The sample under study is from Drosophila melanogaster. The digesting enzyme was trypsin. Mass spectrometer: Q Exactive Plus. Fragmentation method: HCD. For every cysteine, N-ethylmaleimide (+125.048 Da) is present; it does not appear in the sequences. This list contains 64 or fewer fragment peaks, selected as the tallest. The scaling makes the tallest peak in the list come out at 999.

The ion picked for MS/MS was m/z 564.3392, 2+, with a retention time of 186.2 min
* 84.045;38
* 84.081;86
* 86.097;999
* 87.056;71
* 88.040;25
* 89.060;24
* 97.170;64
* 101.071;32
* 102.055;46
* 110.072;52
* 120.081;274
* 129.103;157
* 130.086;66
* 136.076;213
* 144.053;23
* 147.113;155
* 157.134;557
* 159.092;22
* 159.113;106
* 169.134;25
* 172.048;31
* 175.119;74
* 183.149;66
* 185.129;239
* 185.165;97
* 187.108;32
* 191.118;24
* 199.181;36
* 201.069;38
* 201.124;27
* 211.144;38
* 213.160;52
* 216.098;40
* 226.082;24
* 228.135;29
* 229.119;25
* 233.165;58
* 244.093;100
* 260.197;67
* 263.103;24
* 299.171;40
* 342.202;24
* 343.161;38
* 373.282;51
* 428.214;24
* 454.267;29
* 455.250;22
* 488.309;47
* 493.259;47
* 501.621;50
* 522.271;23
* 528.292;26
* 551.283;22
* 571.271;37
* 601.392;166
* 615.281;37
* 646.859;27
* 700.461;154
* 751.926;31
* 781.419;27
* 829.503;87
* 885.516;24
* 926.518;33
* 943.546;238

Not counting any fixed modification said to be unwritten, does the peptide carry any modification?
Negative.

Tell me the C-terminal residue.
It is lysine (K).

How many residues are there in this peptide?
10 residues long.

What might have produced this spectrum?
{"ALNEVLDILK": "99%"}

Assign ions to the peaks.
86.10,Imm-L/I
157.13,a2
185.13,b2
943.55,y8
601.39,y5
129.10,y1-H2O
147.11,y1
700.46,y6
244.09,internal NE
185.17,internal VL-CO
829.50,y7
84.08,Imm-K-NH3
87.06,Imm-N
260.20,y2
130.09,y1-NH3
213.16,internal VL
373.28,y3
488.31,y4
102.06,Imm-E
216.10,internal NE-CO
299.17,b3
343.16,internal NEV
84.05,Imm-E-H2O
926.52,y8-NH3
228.14,internal LN
201.12,internal EV-CO
229.12,internal EV
88.04,Imm-D
226.08,internal NE-H2O
428.21,b4
342.20,internal EVL

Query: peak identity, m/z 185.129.
It is b2 at m/z 185.129: the first 2 residues (AL), charge 1+.